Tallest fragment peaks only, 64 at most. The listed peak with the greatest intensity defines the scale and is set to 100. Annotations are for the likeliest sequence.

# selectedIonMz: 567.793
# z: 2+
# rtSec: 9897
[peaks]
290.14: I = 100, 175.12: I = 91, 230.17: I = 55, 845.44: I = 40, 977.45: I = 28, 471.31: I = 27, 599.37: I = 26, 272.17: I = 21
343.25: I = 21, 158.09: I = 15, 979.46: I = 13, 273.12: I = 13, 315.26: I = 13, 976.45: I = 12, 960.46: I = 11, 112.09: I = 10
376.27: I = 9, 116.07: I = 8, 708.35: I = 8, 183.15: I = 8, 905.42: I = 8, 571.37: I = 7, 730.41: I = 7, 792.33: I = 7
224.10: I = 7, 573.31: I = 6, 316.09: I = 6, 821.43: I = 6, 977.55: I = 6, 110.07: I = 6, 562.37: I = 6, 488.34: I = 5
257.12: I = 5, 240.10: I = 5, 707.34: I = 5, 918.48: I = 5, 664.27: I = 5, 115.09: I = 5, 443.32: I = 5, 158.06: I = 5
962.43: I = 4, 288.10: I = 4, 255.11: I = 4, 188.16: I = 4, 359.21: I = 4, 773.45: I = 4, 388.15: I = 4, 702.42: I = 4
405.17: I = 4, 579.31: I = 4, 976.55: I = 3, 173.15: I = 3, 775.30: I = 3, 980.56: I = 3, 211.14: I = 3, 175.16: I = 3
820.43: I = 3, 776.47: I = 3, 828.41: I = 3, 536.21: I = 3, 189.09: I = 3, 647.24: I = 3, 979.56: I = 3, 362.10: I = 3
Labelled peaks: y2 (290.14), y1 (175.12), intact tag (230.17), b5 (845.44), b2 (471.31), b3 (599.37), b1 (343.25), y1-NH3 (158.09), y2-NH3 (273.12), a1 (315.26), b6 (960.46), imm(R-NH3) (112.09), a3 (571.37), b4 (730.41), y6 (792.33), internal QQ (257.12), y5 (664.27), a2 (443.32), y3-NH3 (388.15), a4 (702.42), y3 (405.17), y6-NH3 (775.30), b5-NH3 (828.41), y4 (536.21), y5-NH3 (647.24), internal MDD (362.10)
Leading candidate: (+229.16)-LQQMDDR
Posterior probability: 99%
PTMs: a TMT 6/10/11-plex tag on the N-terminus | Monoisotopic mass: 1133.5702 Da | Bonds covered: 6 of 6 | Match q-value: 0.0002 | Protein's organism: Chlamydomonas reinhardtii

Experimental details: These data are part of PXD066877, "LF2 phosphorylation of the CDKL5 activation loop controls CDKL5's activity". Sample from Chlamydomonas reinhardtii. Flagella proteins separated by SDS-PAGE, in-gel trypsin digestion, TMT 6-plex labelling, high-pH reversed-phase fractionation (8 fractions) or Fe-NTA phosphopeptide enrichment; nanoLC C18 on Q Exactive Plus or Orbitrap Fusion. Sample conditions: method: TMT 6-plex, Q Exactive Plus. Digestion: trypsin. The data were collected using HCD fragmentation.